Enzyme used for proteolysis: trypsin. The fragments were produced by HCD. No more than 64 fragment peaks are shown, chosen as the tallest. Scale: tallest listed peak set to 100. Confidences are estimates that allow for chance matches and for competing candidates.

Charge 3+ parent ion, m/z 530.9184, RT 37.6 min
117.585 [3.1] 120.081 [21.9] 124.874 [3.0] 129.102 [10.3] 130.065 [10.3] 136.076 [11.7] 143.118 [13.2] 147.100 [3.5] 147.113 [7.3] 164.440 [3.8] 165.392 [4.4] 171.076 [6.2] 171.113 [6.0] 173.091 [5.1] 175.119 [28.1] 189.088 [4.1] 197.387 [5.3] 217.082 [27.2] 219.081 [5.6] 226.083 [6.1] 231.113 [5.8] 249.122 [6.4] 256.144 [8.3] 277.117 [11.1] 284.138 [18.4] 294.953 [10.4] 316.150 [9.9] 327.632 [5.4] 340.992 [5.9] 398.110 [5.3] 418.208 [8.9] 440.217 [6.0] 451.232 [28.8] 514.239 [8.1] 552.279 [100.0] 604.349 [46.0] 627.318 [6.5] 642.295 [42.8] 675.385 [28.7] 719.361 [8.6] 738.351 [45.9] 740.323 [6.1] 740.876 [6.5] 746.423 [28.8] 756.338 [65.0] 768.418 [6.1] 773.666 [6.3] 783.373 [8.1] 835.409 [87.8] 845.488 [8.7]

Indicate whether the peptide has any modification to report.
The answer is no.

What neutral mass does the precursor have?
Applying (m/z − 1.00728) × 3 yields 1589.733 Da.

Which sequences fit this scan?
#1 ERNNQNPWTFER (99%)

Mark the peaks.
120.08 -> immonium F, 175.12 -> y1+, 231.11 -> int TF-H2O, 249.12 -> int TF, 256.14 -> int PW-CO, 277.12 -> int FE, 284.14 -> int PW, 418.21 -> y6++, 451.23 -> y3+, 514.24 -> b4+, 552.28 -> y4+, 642.30 -> b5+, 738.35 -> y5+, 756.34 -> b6+, 835.41 -> y6+

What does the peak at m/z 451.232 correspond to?
For m/z 451.232, the assignment is y3+: the last 3 residues (FER), charge 1+.

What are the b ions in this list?
b4, b5 and b6.

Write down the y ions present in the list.
y1, y3, y4, y5 and y6.

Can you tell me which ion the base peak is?
Identity of m/z 552.279: y4+ - the last 4 residues (TFER), charge 1+.